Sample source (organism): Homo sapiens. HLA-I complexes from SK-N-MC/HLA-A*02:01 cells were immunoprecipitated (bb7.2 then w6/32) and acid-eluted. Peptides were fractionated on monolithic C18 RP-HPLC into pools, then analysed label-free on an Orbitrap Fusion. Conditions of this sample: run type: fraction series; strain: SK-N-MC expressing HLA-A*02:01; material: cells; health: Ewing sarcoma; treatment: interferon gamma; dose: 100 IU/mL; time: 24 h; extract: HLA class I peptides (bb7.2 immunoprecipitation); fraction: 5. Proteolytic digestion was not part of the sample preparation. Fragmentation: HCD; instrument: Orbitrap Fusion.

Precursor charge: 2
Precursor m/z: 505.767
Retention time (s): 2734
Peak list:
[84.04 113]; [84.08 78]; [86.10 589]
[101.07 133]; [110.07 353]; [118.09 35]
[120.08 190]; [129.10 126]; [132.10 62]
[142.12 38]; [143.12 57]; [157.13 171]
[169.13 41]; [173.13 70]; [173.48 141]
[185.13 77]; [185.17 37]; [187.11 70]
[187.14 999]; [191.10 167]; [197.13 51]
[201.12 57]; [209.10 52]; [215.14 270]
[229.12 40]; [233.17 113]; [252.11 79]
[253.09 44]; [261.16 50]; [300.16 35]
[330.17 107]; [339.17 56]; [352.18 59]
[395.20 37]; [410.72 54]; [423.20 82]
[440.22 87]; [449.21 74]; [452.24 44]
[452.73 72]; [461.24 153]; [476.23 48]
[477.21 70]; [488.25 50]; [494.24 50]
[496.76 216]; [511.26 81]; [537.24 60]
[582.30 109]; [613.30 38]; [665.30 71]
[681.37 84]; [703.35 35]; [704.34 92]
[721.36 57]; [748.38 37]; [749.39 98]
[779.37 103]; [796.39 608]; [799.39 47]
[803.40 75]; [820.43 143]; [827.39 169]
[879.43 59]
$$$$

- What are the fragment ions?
  132.10: y1+ +L | 511.26: y4+ +HNQ | 582.30: y5+ +A | 681.37: y6+ +V | 796.39: y7+ +D | 215.14: b2+ +TL | 330.17: b3+ +D | 879.43: b8+ | 440.22: b8++ | 494.24: y4-NH3+ | 779.37: y7-NH3+ | 197.13: b2-H2O+ | 187.14: a2+ | 496.76: p-H2O++ | 201.12: internal-LD-CO | 209.10: internal-AH | 229.12: internal-LD | 252.11: internal-HN | 423.20: internal-DVAH | 84.04: immonium Q-NH3 | 86.10: immonium L/I | 101.07: immonium Q | 110.07: immonium H

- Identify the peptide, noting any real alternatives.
  TLDVAHNQL (almost certain)

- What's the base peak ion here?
  At m/z 187.14 the ion is a2+, which denotes the first 2 residues (TL), charge 1+, minus CO.